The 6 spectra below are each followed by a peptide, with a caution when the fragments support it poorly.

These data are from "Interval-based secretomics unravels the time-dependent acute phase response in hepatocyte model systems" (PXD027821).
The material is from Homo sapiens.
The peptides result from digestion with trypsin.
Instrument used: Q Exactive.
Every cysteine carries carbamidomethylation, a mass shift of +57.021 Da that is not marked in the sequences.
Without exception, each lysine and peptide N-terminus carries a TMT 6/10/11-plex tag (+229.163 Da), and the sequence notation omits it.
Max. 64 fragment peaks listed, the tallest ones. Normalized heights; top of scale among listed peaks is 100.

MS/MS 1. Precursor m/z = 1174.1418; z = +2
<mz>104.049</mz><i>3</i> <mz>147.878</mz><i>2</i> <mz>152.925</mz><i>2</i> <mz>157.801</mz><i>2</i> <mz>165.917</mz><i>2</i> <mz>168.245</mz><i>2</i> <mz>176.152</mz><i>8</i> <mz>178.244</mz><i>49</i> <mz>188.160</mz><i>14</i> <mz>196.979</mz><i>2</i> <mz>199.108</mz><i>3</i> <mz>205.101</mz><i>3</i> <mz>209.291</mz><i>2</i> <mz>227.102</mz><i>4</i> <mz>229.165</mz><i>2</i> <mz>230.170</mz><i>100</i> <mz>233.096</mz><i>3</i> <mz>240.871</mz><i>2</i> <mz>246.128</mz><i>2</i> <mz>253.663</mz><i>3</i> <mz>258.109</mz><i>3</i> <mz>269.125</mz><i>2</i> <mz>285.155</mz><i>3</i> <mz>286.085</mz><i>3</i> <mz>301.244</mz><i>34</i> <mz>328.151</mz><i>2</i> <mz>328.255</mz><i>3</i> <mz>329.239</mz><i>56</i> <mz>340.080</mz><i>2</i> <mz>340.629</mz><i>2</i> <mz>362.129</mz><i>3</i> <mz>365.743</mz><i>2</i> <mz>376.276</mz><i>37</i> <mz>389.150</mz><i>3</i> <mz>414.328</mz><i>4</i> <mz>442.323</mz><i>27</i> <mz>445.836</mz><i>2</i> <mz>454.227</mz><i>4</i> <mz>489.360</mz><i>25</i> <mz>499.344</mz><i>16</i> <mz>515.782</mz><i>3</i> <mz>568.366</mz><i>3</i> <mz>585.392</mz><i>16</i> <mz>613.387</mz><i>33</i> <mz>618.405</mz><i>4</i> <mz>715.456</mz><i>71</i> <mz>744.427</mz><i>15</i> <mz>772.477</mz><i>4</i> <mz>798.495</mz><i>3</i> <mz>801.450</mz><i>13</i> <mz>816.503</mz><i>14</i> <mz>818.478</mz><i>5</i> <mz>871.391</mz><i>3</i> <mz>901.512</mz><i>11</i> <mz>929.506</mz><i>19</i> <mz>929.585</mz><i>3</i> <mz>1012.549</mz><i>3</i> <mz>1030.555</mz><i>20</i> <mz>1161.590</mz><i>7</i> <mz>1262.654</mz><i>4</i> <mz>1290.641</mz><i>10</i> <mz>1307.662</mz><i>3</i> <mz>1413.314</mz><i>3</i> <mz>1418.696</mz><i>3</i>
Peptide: VIGNMGQTMEQLTPELK - 0.99
Monoisotopic mass: 2346.2693 Da; Species: Homo sapiens
Labelled peaks: internal-TP = 199.108 | internal-TM-28 = 205.101 | internal-PE = 227.102 | intact tag = 230.170 | internal-TM = 233.096 | internal-EQ = 258.109 | internal-IGN = 285.155 | a1 = 301.244 | internal-TPE = 328.151 | b1 = 329.239 | y1 = 376.276 | internal-MEQ = 389.150 | a2 = 414.328 | b2 = 442.323 | y2 = 489.360 | b3 = 499.344 | a4 = 585.392 | b4 = 613.387 | y3 = 618.405 | y4 = 715.456 | b5 = 744.427 | y5-18 = 798.495 | b6 = 801.450 | y5 = 816.503 | a7 = 901.512 | b7 = 929.506 | y6 = 929.585 | b8-18 = 1012.549 | b8 = 1030.555 | b9 = 1161.590 | b10 = 1290.641 | b11 = 1418.696

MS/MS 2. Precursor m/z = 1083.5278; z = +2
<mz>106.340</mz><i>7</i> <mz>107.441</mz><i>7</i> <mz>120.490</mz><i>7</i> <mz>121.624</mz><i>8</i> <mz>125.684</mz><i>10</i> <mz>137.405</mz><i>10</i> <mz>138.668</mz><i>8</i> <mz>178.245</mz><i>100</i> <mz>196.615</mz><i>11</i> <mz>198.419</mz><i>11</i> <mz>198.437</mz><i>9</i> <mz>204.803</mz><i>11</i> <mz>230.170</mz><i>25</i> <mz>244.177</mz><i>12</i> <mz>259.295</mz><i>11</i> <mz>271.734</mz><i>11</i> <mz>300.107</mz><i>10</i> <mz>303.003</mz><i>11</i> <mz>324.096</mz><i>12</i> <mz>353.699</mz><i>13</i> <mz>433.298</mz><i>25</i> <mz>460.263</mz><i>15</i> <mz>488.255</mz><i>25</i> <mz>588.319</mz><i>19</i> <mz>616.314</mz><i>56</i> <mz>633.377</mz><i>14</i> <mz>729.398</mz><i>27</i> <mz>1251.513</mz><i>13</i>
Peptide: EEQIPDGM[Oxidation]CIDAEGK - 0.90
Monoisotopic mass: 2165.0386 Da; Species: Homo sapiens
Labelled peaks: intact tag = 230.170 | y2 = 433.298 | a2 = 460.263 | b2 = 488.255 | a3 = 588.319 | b3 = 616.314 | y4 = 633.377 | b4 = 729.398

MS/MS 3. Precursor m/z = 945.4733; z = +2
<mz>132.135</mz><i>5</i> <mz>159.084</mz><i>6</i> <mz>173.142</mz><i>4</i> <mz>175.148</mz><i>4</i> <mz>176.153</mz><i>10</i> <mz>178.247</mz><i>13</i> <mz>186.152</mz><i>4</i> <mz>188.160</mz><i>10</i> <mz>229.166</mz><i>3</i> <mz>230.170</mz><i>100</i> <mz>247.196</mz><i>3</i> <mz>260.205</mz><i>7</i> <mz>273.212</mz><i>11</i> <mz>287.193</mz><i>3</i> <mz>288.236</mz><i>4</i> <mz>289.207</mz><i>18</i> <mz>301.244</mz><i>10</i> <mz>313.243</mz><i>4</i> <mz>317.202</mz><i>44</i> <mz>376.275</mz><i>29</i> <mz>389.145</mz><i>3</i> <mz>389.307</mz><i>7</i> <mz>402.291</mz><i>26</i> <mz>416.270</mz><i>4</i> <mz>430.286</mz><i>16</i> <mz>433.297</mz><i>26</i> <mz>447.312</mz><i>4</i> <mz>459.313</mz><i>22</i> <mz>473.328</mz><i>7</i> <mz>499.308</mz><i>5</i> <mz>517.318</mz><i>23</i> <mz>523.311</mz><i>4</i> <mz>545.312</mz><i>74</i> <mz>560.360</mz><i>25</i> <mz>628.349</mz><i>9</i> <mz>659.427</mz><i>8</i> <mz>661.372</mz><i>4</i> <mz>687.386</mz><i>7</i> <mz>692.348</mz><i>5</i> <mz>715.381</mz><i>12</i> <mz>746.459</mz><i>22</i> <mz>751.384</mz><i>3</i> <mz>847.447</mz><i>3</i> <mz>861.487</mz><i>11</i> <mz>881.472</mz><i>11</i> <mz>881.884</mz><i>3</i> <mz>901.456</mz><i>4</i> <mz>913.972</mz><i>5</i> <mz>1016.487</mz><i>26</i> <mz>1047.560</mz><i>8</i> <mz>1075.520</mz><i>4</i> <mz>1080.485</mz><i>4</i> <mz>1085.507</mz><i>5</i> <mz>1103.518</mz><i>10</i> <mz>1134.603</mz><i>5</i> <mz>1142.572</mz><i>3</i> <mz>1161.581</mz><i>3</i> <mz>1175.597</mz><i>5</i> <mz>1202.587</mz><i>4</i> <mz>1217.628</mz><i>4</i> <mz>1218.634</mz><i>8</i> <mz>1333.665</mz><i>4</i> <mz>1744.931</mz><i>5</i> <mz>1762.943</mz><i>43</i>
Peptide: SIDM[Oxidation]SWDSVTM[Oxidation]K - 0.99
Monoisotopic mass: 1888.9316 Da; Species: Homo sapiens
Labelled peaks: intact tag = 230.170 | a1 = 289.207 | b1 = 317.202 | y1 = 376.275 | internal-SWD = 389.145 | a2 = 402.291 | b2 = 430.286 | y2-64 = 459.313 | a3 = 517.318 | y2 = 523.311 | b3 = 545.312 | y3-64 = 560.360 | b4-64 = 628.349 | y4-64 = 659.427 | b4 = 692.348 | b5-64 = 715.381 | y5-64 = 746.459 | y6-64 = 861.487 | b6-64 = 901.456 | b7-64 = 1016.487 | y7-64 = 1047.560 | b7 = 1080.485 | b8-64 = 1103.518 | y8-64 = 1134.603 | b9-64 = 1202.587

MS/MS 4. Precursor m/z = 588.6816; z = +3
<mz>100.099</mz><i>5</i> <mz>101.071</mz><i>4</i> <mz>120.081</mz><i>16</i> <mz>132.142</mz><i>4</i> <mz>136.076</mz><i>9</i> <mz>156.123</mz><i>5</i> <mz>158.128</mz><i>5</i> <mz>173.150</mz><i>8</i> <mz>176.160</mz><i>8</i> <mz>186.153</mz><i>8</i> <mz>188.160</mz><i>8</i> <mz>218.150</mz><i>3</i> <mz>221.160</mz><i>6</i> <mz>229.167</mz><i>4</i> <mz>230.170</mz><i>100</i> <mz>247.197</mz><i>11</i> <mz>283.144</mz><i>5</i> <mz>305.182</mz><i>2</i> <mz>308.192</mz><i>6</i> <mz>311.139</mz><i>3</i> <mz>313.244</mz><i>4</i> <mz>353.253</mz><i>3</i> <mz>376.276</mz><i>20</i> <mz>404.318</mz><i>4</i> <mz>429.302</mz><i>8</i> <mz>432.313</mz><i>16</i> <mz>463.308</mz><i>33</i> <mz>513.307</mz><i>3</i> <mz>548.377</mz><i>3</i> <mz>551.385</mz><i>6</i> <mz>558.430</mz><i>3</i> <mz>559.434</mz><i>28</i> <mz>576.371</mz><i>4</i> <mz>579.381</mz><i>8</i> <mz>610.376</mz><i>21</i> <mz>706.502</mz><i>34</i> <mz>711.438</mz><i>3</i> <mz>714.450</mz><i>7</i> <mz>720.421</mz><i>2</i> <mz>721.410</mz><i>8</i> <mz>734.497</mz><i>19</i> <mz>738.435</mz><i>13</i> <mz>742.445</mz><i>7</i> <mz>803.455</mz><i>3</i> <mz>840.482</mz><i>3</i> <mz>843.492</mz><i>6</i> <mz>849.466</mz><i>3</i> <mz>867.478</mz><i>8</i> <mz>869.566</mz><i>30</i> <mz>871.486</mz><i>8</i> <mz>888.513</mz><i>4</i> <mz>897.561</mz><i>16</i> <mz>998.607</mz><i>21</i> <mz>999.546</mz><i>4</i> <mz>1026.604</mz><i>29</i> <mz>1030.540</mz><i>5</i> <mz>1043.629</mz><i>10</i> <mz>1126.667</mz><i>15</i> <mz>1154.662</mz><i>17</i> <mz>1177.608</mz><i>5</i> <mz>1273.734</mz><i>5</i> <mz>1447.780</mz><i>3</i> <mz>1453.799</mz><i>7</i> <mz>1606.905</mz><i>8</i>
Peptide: KFYEQFSK - 0.99
Monoisotopic mass: 1763.0226 Da; Species: Homo sapiens
Labelled peaks: immonium Q = 101.071 | immonium F = 120.081 | immonium Y = 136.076 | intact tag = 230.170 | internal-FY-28 = 283.144 | internal-FY = 311.139 | y1 = 376.276 | y2 = 463.308 | a1 = 559.434 | y3 = 610.376 | a2 = 706.502 | y4-18 = 720.421 | y4-17 = 721.410 | b2 = 734.497 | y4 = 738.435 | y5-18 = 849.466 | y5 = 867.478 | a3 = 869.566 | b3 = 897.561 | a4 = 998.607 | b4 = 1026.604 | y6 = 1030.540 | a5 = 1126.667 | b5 = 1154.662 | y7 = 1177.608

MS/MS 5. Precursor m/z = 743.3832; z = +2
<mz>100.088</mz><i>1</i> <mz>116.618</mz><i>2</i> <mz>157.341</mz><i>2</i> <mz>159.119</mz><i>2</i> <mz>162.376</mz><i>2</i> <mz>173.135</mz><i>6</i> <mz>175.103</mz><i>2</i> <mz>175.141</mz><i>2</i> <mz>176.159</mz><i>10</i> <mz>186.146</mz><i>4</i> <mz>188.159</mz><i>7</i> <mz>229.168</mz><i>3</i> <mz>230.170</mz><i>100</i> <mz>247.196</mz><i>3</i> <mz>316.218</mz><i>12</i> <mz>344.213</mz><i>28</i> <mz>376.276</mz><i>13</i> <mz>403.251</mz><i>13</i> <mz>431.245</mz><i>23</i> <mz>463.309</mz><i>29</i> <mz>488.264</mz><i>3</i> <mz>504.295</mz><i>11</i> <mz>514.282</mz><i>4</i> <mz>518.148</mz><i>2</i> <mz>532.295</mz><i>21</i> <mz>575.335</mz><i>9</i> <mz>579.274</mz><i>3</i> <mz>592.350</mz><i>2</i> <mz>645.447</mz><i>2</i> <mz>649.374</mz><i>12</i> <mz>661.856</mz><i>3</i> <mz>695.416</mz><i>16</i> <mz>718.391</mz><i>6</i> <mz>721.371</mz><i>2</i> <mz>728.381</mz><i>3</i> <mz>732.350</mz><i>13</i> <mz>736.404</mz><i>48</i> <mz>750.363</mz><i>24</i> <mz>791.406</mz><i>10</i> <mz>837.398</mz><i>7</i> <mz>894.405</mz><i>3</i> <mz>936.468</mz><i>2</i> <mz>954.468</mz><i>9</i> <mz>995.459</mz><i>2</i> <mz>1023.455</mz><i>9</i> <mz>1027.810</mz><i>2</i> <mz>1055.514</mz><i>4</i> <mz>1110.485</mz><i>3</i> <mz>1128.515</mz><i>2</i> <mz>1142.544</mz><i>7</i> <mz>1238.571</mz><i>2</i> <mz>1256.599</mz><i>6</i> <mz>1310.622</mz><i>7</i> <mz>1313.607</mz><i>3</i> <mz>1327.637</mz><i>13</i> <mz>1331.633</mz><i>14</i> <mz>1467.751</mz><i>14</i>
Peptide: NSTAGM[Oxidation]ESSK - 0.40; or NSATGM[Oxidation]ESSK - 0.25; or NSATM[Oxidation]GESSK - 0.05
Labelled peaks, assuming the first: intact tag = 230.170 | a1 = 316.218 | b1 = 344.213 | y1 = 376.276 | a2 = 403.251 | b2 = 431.245 | y2 = 463.309 | a3 = 504.295 | b3-18 = 514.282 | b3 = 532.295 | y7-18 = 936.468 | y7 = 954.468 | a8 = 995.459 | b8 = 1023.455 | y8 = 1055.514 | b9 = 1110.485 | y9 = 1142.544

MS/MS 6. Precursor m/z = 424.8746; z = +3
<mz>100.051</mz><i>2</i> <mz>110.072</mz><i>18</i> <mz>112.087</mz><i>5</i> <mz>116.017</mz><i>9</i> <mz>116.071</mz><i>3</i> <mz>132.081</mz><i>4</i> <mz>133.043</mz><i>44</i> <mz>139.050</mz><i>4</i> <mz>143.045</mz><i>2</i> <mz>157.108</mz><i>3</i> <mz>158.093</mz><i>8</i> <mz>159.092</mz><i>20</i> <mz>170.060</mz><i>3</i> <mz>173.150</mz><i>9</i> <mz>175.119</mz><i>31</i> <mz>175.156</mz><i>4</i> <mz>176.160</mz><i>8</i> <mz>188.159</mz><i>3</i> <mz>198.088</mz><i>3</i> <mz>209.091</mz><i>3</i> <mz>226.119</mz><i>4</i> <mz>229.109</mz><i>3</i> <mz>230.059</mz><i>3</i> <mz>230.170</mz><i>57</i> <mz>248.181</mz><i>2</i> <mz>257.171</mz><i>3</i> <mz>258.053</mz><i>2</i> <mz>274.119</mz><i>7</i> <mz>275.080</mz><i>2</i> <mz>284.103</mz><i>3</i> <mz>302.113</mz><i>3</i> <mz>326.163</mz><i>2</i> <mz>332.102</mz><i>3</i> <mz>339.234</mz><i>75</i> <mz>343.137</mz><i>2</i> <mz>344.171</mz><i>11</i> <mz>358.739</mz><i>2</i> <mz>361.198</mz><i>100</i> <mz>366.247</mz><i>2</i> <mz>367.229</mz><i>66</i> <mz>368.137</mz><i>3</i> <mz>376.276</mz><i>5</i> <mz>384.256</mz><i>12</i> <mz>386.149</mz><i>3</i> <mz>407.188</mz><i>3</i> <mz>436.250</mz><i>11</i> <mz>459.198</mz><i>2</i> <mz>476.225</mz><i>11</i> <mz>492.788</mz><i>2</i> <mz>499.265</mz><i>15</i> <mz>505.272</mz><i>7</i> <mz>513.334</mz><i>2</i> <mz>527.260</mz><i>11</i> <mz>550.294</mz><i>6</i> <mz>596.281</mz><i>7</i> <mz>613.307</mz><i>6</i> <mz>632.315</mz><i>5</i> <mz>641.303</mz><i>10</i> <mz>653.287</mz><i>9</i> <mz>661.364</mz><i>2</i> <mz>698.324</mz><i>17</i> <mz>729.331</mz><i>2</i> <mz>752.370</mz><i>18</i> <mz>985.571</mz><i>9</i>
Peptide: HCNGVDWR - 0.99
Monoisotopic mass: 1271.6032 Da; Species: Homo sapiens
Labelled peaks: immonium H = 110.072 | immonium R-17 = 112.087 | immonium C(cam) = 133.043 | y1-18 = 157.108 | y1-17 = 158.093 | immonium W = 159.092 | y1 = 175.119 | intact tag = 230.170 | internal-DW-28 = 274.119 | internal-CN = 275.080 | internal-DW = 302.113 | internal-CNG = 332.102 | a1 = 339.234 | y2-17 = 344.171 | y2 = 361.198 | b1 = 367.229 | y3-17 = 459.198 | y3 = 476.225 | a2 = 499.265 | b2 = 527.260 | a3 = 613.307 | y5 = 632.315 | b3 = 641.303 | b4 = 698.324 | y6-17 = 729.331